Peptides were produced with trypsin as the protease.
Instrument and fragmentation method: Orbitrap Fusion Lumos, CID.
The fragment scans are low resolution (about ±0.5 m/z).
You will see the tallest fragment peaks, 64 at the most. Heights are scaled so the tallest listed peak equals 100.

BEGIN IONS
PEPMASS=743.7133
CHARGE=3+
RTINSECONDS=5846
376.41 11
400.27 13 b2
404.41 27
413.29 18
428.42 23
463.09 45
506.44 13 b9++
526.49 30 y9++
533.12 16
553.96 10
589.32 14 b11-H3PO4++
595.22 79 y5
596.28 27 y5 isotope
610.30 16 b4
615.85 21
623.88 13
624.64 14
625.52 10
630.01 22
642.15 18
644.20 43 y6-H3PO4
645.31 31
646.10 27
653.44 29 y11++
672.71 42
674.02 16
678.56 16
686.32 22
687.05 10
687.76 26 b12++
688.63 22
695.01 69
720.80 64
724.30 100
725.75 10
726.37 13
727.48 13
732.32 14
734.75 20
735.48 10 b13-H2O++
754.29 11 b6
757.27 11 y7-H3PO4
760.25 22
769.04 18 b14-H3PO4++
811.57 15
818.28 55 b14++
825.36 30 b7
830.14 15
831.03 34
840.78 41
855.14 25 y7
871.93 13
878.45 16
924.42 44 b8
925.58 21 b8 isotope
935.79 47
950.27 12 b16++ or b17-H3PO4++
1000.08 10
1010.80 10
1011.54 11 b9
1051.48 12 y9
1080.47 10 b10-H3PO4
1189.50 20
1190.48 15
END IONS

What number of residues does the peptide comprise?
The peptide has 19 residues.

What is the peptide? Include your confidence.
(+229.16)-GLPLGSAVSS(+79.97)PVLFS(+79.97)PVGR 0.98

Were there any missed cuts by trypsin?
Zero.

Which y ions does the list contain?
y5, y7, y9 and y11.

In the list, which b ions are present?
b2, b4, b6, b7, b8, b9, b12 and b14.

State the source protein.
Nuclear pore complex protein Nup133 (NUP133, Q8WUM0), residues 36 to 54.